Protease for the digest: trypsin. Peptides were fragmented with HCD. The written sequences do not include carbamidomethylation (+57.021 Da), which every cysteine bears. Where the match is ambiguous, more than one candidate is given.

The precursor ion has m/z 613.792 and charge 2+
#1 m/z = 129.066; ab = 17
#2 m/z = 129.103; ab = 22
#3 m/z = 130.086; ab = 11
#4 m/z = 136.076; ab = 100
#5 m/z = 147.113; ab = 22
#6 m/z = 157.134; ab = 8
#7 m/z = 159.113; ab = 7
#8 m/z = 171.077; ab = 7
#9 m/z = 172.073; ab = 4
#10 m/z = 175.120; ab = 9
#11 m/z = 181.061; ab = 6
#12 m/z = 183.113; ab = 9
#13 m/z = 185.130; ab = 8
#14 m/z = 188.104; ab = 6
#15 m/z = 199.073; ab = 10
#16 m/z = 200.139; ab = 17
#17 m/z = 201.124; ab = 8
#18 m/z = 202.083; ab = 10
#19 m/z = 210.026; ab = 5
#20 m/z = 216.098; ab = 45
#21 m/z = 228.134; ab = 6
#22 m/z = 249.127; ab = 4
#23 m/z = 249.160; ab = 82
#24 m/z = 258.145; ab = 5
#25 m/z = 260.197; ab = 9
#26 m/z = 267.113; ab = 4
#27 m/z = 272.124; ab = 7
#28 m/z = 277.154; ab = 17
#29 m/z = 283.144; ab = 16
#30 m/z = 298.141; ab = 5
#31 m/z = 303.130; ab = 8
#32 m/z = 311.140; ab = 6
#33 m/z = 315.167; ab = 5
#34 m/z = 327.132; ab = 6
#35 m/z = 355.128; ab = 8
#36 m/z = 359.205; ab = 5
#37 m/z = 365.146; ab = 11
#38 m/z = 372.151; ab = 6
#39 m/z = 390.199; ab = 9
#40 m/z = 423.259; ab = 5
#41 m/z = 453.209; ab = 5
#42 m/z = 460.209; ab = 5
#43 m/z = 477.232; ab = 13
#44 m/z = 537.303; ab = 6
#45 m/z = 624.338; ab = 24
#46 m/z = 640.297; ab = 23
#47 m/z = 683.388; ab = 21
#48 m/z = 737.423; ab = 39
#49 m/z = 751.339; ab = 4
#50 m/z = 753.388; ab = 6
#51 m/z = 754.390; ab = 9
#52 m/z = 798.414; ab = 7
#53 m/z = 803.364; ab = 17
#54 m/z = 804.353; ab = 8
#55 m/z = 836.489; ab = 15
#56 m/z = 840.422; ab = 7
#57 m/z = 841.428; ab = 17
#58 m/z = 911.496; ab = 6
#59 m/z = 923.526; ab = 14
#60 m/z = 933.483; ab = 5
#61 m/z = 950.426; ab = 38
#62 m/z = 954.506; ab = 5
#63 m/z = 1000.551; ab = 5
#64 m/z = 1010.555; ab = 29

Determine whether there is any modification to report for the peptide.
No reportable modification.

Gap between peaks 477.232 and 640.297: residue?
The spacing of 163.065 matches tyrosine (Y), whose residue mass is 163.063.

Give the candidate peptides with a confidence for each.
YIFYYSNEK (0.99)

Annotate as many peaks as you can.
147.113: y1, 390.199: y3, 477.232: y4, 640.297: y5, 803.364: y6, 950.426: y7, 277.154: b2, 129.103: y1-H2O, 130.086: y1-NH3, 258.145: y2-H2O, 460.209: y4-NH3, 249.160: a2, 365.146: YSN internal, 136.076: Y immonium
Probably mixed in: TNSSVISNYIK (2+, m/z 613.33): 216.098: b2, 260.197: y2, 303.130: b3, 423.259: y3, 537.303: y4, 624.338: y5, 737.423: y6, 836.489: y7, 923.526: y8, 1010.555: y9